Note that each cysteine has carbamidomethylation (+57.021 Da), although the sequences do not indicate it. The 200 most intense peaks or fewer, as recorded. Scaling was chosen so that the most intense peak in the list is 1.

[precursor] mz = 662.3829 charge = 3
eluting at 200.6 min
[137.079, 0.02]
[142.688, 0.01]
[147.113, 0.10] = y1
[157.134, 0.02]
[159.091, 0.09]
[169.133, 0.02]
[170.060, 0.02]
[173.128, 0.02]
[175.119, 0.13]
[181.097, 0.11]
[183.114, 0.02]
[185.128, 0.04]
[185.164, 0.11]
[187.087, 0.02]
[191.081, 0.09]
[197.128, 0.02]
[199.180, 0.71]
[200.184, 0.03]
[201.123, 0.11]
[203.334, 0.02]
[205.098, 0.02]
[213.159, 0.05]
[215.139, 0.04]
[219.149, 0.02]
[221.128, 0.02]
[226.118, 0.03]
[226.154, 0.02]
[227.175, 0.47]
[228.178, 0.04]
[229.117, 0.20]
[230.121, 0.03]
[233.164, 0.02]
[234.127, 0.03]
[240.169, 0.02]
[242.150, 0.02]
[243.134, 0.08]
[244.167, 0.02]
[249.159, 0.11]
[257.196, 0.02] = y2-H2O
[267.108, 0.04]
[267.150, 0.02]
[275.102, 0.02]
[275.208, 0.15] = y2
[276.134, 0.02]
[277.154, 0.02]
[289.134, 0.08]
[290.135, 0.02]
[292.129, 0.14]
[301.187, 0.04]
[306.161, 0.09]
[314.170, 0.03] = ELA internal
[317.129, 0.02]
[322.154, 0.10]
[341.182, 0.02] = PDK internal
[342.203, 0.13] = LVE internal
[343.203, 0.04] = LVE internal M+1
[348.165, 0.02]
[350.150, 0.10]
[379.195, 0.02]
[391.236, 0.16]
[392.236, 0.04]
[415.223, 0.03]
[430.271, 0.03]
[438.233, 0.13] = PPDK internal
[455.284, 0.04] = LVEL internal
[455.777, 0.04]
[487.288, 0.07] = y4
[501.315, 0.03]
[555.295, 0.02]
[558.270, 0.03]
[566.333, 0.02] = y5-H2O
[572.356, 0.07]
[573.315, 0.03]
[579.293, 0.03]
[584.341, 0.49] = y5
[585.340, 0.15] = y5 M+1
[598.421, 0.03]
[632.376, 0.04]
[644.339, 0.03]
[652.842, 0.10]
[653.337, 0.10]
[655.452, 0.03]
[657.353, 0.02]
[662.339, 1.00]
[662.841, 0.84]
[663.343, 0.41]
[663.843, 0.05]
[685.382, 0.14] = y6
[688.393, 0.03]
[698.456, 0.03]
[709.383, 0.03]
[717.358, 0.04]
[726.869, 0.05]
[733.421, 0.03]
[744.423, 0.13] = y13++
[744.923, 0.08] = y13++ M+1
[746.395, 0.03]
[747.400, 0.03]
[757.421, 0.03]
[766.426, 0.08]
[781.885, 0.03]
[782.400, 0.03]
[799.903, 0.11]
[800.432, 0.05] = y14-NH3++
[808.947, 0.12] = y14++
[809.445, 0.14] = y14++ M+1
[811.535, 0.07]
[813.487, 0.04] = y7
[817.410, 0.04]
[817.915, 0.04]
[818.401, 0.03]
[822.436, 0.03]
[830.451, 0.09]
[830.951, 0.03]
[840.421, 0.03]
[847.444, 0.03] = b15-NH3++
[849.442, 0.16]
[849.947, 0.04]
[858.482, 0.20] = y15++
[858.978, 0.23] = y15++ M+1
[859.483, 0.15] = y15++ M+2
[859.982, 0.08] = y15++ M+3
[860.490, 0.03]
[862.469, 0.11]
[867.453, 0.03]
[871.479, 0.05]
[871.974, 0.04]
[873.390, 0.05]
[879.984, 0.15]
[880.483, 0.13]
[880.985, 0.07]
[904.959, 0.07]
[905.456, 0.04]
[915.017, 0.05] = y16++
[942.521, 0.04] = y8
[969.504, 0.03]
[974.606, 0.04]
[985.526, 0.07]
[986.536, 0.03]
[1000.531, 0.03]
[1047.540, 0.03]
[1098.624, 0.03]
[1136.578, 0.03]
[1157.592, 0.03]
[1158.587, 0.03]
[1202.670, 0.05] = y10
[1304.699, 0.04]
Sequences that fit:
1) [+43.0058]-ILVELATFLEKTPPDKK (99%)
Mods: carbamylation on the N-terminus
Molecular formula: C92H153N21O27
Matched intensity: 24%
Backbone bonds with an ion: 12 of 16
Species: Homo sapiens
Precursor neutral mass: 1984.127 Da
Stretches of unproven order: L5-T7, F8-L9, P14-D15
Probable co-eluting peptide: WFQLDQIPFK (2+), giving 391.236 -> y3, 632.376 -> y5, 747.400 -> y6, 860.490 -> y7

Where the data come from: The sample comes from Homo sapiens. Sample conditions: strain: LoVo. Digest: trypsin. Fragmentation type: HCD.